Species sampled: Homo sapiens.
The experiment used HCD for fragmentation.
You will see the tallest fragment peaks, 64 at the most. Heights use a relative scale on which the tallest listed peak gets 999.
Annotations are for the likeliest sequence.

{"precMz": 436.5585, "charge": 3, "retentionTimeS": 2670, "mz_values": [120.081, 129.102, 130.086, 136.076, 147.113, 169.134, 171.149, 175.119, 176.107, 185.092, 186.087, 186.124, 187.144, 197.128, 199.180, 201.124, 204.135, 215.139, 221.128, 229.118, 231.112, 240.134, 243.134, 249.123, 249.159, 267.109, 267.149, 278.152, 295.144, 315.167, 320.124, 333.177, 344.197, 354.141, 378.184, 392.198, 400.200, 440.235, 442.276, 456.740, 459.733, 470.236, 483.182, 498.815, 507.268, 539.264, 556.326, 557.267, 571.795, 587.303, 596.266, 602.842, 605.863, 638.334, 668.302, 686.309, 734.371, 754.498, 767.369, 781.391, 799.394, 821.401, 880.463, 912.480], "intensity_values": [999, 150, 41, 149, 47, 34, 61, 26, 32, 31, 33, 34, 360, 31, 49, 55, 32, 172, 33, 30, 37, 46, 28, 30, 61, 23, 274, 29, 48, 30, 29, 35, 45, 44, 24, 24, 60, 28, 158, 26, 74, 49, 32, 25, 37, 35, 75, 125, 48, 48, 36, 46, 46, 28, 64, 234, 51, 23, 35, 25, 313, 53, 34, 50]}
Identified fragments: imm(F) 120.081, internal TL-CO 187.144, y7 799.394, a2 267.149, y6 686.309, internal TL 215.139, y1-H2O 129.102, y5 557.267, y6-H2O 668.302, y7++ 400.200, y8 912.480, y4 470.236, b2 295.144, y10-H2O++ 571.795, y1 147.113, internal ESH 354.141, y1-NH3 130.086, y9++ 507.268, internal FT-H2O 231.112, y3 333.177, y2-H2O 186.124, internal FT-CO 221.128, internal ESHE 483.182, y2 204.135, internal TL-H2O 197.128, internal FT 249.123, y3-H2O 315.167, internal IE 243.134, y8++ 456.740, b3-H2O 378.184, internal HE 267.109
Proposed sequence: FFTLIESHEGK (99%)
Chemical formula: C61H90N14O18; Calculated mass: 1306.6558 Da; Precursor mass error: -1.6 ppm; Explained intensity: 69%; Bonds covered: 9 of 10; Observed mass: 1306.654 Da
Looks chimeric with: ANVEKPVKLEVFNMK [z=4] - b2 186.087, y2 278.152, y3 392.198, y4 539.264, y5 638.334, y7 880.463